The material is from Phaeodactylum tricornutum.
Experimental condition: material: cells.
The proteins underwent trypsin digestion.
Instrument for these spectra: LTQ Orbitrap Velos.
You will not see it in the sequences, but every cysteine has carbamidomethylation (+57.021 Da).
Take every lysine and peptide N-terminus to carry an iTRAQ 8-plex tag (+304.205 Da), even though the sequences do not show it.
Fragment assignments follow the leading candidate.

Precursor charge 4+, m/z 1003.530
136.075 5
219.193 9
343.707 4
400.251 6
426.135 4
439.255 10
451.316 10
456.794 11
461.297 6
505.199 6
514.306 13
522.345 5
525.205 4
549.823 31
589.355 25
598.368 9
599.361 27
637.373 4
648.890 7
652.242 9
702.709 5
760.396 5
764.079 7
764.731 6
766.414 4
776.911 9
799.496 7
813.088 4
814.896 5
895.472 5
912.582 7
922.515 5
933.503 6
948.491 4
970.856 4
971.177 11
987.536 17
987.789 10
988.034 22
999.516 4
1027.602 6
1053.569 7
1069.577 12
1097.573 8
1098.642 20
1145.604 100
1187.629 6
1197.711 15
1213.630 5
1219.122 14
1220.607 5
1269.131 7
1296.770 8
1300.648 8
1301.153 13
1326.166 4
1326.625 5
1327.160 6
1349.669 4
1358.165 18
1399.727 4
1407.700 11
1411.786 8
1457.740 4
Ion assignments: immonium Y 136.075, internal DYM[Oxidation] 426.135, internal PLLD 439.255, b2 461.297, b3 589.355, y5 598.368, y19+++ 702.709, y21+++ 764.079, y7-H2O 766.414, b5 799.496, y22+++ 813.088, y8-H2O 895.472, b6 912.582, y17++ 948.491, p-CH4SO++++ 987.536, p-CH4SO++++ isotope 987.789, p-CH4SO++++ 2nd isotope 988.034, b7 1027.602, y19++ 1053.569, b8 1098.642, y21++ 1145.604, b9 1197.711, y22++ 1219.122, b10 1296.770, y23++ 1300.648, y23++ isotope 1301.153, y24-CH4SO++ 1326.166, y24-NH3++ 1349.669, y24++ 1358.165, y25++ 1407.700, b11 1411.786
Peptide: GVQPLLDAVVDYM[Oxidation]PSPLEVEAIRGIDEADQPVVR
Probability: 0.90
Lower-ranked matches: none
Modifications: oxidation on M13 | Monoisotopic mass: 4010.0977 Da | Cleavages seen: 14 of 33 | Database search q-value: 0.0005 | Taxon: Phaeodactylum tricornutum | Neutral mass: 4010.091 Da | Order taken from the database: G1-V2, P4-L5, P14-S15, P16-L17, E18-D29, Q30-R34